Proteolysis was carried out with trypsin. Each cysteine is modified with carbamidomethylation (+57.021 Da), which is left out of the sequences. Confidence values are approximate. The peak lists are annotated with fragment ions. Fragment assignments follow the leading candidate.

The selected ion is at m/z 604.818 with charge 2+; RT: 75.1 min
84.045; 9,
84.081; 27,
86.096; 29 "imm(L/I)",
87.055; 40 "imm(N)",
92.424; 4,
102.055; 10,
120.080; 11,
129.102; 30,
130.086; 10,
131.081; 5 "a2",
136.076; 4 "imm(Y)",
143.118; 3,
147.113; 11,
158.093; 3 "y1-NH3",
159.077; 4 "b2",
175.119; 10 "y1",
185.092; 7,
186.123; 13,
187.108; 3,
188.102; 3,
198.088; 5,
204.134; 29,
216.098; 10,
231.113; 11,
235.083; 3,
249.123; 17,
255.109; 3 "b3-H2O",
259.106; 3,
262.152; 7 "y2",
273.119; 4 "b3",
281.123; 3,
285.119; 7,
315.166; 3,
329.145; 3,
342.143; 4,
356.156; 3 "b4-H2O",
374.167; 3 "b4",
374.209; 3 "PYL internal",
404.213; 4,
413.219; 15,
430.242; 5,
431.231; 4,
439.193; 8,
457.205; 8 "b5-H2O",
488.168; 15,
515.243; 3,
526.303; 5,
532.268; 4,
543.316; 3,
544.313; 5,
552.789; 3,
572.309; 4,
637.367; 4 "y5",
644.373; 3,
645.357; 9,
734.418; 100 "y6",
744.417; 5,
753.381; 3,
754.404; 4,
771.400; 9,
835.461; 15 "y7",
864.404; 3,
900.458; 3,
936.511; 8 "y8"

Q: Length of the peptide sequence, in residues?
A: A total of 11 residues.

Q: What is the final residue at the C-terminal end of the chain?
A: The residue is arginine (R).

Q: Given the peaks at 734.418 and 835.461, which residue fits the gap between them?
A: Spacing 101.043 -> threonine (T), residue mass 101.048.

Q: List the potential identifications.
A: ASNTTPYLVSR
Est. probability: 99%
Close rivals: none close